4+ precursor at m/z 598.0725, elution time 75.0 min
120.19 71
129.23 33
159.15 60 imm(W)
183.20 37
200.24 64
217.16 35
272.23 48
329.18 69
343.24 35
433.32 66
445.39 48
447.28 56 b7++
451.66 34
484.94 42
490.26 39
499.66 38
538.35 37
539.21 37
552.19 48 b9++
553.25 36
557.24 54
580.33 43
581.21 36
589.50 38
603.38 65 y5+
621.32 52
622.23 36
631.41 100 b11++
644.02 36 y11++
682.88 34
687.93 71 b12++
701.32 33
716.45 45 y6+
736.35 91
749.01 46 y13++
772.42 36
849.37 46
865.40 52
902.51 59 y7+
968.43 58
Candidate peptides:
  NAHIC[Carbamidomethyl]HC[Carbamidomethyl]PITGLIWIK[Carbamidomethyl]GITK, probability 40%
  something unlisted, probability 60%
Measured neutral mass: 2388.261 Da

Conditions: The analysed material came from Salmonella phage SPN3US. Experimental condition: material: cells; medium: M9CA medium with glucose. Peptides were generated by digestion with trypsin. The instrument in this experiment was Orbitrap Fusion Lumos. MS2 resolution: low (0.5 m/z tolerance).